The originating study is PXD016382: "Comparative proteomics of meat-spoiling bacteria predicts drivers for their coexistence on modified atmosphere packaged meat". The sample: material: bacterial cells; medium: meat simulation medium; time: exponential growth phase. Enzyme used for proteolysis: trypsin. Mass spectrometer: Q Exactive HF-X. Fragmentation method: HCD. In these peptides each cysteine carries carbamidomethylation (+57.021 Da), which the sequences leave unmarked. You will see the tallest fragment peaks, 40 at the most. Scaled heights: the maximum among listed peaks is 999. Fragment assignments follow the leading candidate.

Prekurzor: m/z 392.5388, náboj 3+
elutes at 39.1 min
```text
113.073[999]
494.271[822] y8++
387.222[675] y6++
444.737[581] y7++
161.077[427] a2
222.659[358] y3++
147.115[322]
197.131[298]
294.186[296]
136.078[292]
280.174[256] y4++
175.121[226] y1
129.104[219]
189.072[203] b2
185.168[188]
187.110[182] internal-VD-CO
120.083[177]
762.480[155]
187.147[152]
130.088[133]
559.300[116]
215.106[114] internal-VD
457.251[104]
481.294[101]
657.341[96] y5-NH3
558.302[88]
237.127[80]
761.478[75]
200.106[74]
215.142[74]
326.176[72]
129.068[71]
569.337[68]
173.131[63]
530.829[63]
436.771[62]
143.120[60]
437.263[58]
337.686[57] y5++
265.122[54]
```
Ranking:
1) GMVDVDDLRR (prob. 0.99)
PTMs: none; Calculated monoisotopic mass: 1174.5765 Da; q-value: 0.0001; Organism: Brochothrix thermosphacta; Neutral mass: 1174.595 Da